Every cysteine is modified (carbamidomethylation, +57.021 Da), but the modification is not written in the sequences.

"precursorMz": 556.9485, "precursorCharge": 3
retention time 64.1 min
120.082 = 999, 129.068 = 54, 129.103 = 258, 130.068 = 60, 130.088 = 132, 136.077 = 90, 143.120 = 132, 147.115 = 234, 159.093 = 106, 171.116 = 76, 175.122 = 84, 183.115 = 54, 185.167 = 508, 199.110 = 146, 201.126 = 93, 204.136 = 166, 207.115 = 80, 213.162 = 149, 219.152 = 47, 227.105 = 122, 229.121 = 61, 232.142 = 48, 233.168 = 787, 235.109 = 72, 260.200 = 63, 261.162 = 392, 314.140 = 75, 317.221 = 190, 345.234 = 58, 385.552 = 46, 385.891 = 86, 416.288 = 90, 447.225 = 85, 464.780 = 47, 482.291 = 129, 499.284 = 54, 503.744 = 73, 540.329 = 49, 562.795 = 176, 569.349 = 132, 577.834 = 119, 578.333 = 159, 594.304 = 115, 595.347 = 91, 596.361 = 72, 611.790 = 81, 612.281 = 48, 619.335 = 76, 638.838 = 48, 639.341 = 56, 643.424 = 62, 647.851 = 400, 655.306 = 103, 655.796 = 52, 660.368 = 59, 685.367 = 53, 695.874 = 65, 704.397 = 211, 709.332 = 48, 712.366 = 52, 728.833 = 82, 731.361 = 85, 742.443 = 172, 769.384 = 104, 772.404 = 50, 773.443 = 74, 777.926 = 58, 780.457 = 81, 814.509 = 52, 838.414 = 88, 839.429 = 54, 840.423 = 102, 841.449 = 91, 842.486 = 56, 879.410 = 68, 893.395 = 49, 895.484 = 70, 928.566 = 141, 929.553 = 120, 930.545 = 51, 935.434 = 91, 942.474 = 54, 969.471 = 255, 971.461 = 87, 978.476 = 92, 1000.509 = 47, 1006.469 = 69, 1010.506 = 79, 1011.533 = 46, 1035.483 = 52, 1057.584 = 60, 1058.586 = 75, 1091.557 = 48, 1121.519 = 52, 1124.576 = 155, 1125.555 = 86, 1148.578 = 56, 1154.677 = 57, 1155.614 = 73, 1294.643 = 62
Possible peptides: {"LVFSTDAGFHFAGDGK": "99%"}
Molecular formula: C77H109N19O23; Theoretical neutral mass: 1667.7944 Da; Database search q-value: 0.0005; From protein: Integrin beta-1 (ITGB1, P05556); Measured neutral mass: 1667.824 Da
Fragment matches:
147.12: y1
204.14: y2
447.23: y5
594.30: y6
731.36: y7
935.43: y9
1006.47: y10
503.74: y10²⁺
1121.52: y11
655.31: y13²⁺
728.83: y14²⁺
213.16: b2
611.79: b11²⁺
129.10: y1-H2O
130.09: y1-NH3
185.17: a2
120.08: F immonium

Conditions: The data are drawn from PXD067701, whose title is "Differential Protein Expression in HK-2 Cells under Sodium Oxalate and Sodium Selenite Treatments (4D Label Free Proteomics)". The material is from Homo sapiens. Recorded for this sample: strain: HK-2; material: cells. The peptides result from digestion with trypsin. For these measurements the instrument was Q Exactive and fragmentation was done by HCD.